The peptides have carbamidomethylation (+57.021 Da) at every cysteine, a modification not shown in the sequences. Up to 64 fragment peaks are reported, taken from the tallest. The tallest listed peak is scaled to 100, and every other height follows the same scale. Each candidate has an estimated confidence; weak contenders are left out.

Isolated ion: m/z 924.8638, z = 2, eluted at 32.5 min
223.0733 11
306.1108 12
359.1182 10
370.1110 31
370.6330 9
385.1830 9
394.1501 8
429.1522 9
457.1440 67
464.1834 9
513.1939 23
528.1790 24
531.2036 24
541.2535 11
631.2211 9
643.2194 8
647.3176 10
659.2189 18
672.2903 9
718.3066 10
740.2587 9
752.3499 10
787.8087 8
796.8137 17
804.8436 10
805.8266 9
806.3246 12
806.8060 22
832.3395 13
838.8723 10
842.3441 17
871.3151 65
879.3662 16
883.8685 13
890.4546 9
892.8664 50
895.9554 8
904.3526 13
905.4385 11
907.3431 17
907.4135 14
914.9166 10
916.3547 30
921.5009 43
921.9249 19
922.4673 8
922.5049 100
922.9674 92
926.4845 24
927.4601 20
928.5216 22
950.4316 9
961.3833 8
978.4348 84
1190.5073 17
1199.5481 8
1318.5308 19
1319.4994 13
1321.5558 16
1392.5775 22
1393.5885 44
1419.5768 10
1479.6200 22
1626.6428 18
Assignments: 223.0733 -> y2 +GM(ox) | 370.1110 -> y3 +M(ox) | 457.1440 -> y4 +S | 528.1790 -> y5 +A | 659.2189 -> y6 +M | 871.3151 -> y8 +PD | 1318.5308 -> y12 | 1419.5768 -> y13 +T | 531.2036 -> b5 | 879.3662 -> b8 +PNH | 978.4348 -> b9 +V | 1190.5073 -> b11 +PD | 1321.5558 -> b12 +M | 1392.5775 -> b13 +A | 1479.6200 -> b14 +S | 1626.6428 -> b15 +M(ox) | 842.3441 -> b16++ +G | 306.1108 -> y3-CH4SO | 464.1834 -> y5-CH4SO | 513.1939 -> b5-H2O | 961.3833 -> b9-NH3 | 950.4316 -> a9 | 892.8664 -> p-CH4SO++ | 916.3547 -> p-NH3++ | 359.1182 -> int(DEN)
First choice: ADENTPNHVPDMASM(ox)GM(ox) - 99%
Mods: oxidation on M15 and oxidation on M17
Chemical formula: C72H113N21O30S3
Calculated monoisotopic mass: 1847.7124 Da
Error: +0.3 ppm
Bonds covered: 10 of 16

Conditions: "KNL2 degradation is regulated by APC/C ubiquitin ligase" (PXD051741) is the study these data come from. The material is from Arabidopsis thaliana. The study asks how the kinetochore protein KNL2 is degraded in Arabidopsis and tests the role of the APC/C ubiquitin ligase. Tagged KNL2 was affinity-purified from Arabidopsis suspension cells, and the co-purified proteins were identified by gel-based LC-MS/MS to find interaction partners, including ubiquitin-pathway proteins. The sample: extract: IgG bead affinity purification, in-gel tryptic digest. Proteolysis: trypsin. Which instrument? maXis.